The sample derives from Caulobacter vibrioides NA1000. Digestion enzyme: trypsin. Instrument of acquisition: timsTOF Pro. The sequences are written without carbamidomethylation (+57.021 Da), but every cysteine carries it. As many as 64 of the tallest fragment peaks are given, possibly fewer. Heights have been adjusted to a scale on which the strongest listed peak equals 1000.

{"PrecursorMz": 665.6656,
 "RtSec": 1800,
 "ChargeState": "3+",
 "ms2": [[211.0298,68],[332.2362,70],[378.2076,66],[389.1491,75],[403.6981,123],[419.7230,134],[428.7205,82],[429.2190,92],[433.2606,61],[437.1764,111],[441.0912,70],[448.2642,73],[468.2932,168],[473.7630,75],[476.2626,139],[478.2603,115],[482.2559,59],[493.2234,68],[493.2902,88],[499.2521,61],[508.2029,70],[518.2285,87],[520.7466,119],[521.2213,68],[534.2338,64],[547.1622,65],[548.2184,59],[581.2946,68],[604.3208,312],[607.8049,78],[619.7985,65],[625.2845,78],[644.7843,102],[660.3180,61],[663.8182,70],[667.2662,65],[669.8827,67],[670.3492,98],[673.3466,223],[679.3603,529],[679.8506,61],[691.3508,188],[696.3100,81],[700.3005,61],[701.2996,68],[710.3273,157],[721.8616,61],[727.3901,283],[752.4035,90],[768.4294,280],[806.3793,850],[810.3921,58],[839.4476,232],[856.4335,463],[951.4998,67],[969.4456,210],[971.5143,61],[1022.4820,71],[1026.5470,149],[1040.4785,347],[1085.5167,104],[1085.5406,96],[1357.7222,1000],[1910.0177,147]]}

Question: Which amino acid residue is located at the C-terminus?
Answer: Lysine, i.e. K.

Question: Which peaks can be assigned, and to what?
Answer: b7 at 806.3793; y7 at 856.4335; b9 at 1040.4785; b5 at 604.3208; y6 at 727.3901; b6-H2O at 673.3466; b8 at 969.4456; b6 at 691.3508; y4 at 468.2932; y9 at 1026.5470; b4 at 476.2626; y7-H2O^2 at 419.7230; b7^2 at 403.6981; b9^2 at 520.7466; y8^2 at 478.2603; y7^2 at 428.7205; int(VEC) at 389.1491; a4 at 448.2642; b9-H2O at 1022.4820

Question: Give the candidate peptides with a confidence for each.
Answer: RATFQSDYAVECVHIAK, 0.99